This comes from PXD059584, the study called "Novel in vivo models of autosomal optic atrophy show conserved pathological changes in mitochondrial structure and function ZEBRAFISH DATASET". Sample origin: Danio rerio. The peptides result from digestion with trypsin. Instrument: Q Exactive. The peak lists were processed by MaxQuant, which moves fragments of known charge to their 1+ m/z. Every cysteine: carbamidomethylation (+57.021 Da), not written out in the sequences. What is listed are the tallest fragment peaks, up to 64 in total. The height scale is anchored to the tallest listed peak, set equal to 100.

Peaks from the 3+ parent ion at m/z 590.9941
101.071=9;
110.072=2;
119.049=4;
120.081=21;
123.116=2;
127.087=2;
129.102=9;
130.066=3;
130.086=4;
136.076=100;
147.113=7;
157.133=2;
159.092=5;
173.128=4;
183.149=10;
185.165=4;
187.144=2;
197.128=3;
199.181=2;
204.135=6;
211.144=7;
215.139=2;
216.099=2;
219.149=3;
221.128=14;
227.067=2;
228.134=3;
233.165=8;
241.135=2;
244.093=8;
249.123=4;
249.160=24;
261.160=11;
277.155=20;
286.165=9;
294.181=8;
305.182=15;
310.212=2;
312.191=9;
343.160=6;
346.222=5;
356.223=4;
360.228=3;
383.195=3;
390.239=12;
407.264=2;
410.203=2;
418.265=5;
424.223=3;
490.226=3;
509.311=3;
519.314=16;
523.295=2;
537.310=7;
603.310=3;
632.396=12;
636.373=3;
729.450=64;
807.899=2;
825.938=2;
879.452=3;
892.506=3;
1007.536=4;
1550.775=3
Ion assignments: Q immonium 101.07 | F immonium 120.08 | y1-H2O 129.10 | y1-NH3 130.09 | Y immonium 136.08 | y1 147.11 | int(PL-CO) 183.15 | int(LT-CO) 187.14 | int(LT-H2O) 197.13 | y2 204.14 | int(PL) 211.14 | int(LT) 215.14 | int(QD-CO) 216.10 | int(VQ) 228.13 | int(LF-CO) 233.17 | int(QD) 244.09 | a2 249.16 | int(LF) 261.16 | b2 277.16 | int(PLT-H2O) 294.18 | y3 305.18 | int(PLT) 312.19 | int(VQD) 343.16 | y7-H2O++ 356.22 | int(LFV) 360.23 | b3 390.24 | y4 418.27 | int(FVQD) 490.23 | a4 509.31 | y5 519.31 | b4 537.31 | y6 632.40 | b5 636.37 | y7 729.45 | b7 879.45 | y8 892.51 | y9 1007.54
Top hit: YILFVQDYPLTITGK
P(correct): 0.99
Modified residues: none; Monoisotopic mass: 1769.9604 Da; Matched intensity: 82%; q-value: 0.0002; Observed mass: 1769.960 Da; Stretches of unproven order: Y1-I2